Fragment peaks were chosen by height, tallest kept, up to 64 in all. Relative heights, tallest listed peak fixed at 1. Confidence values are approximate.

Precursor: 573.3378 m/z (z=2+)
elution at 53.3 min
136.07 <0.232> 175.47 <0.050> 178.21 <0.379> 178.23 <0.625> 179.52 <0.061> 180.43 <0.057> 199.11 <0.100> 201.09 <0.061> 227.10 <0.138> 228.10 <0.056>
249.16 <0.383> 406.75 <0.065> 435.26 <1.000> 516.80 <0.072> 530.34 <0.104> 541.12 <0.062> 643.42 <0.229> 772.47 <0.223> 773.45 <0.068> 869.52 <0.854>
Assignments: 530.34 = y3 +LK(gg)R | 643.42 = y4 +L | 772.47 = y5 +E | 869.52 = y6 +P | 435.26 = y6++ | 249.16 = a2 | 199.11 = internal-PE-CO | 227.10 = internal-PE | 136.07 = immonium Y
Peptide: IYPELLK(gg)R (prob. 99%)
Modifications: a diglycine remnant of ubiquitin on K7; Chemical formula: C53H88N14O14; Monoisotopic mass: 1144.6604 Da; Precursor error: +0.5 ppm; Cleavages seen: 4 of 7; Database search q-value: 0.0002; Protein's organism: Homo sapiens

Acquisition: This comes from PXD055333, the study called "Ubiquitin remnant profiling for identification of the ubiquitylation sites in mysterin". Sample: Homo sapiens. Experimental condition: strain: HEK293T; material: cells; genotype: mysterin RING finger and RZ finger mutant (H4014N/H4509A) overexpression; extract: K-ε-GG ubiquitin remnant peptide enrichment. The proteins were cleaved with trypsin. Acquisition: HCD on Orbitrap Fusion Lumos.